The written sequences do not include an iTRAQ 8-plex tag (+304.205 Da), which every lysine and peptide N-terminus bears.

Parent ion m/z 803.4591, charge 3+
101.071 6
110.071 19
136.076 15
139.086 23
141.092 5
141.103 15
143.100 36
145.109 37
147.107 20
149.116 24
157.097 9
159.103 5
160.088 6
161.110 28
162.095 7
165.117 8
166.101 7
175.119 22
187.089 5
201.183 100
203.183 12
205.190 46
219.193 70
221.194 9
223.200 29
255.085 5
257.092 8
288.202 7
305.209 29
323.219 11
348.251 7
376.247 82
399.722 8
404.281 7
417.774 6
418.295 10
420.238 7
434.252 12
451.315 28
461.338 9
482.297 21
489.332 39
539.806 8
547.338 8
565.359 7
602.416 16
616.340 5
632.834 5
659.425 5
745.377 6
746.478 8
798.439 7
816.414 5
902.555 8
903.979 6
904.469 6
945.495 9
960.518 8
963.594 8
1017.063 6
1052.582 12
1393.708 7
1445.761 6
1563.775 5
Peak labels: y1 +K = 451.315, y2 +N = 565.359, y4^2 +RL = 417.774, y5 +E = 963.594, y5^2 = 482.297, y6^2 +D = 539.806, y8^2 +AD = 632.834, y9 +E = 1393.708, y14^2 = 903.979, y15^2 +L = 960.518, y16^2 +I = 1017.063, b1 +A = 376.247, b2 +I = 489.332, b3 +L = 602.416, b5 +GS = 746.478, b7 +VG = 902.555, b12 = 1445.761, a1 = 348.251, a2 = 461.338, whole tag = 305.209
ID: AILGSVGIEADDERLNK
Match probability: 0.99
Molecular formula: C90[13C]14H178N28[15N]2O34
Share of listed intensity explained: 31%
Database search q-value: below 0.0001

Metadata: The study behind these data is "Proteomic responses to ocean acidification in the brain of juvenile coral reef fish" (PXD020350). This sample is of Acanthochromis polyacanthus origin. The sample: material: whole brain; time: juvenile, 5 weeks old; extract: protein, tryptic peptides, SCX fractionated; mixed channels: control and elevated CO2 (short-term, long-term, inter-generational) for sensitive and tolerant parental phenotypes. The digestion used trypsin. The measurements were made on Q Exactive HF.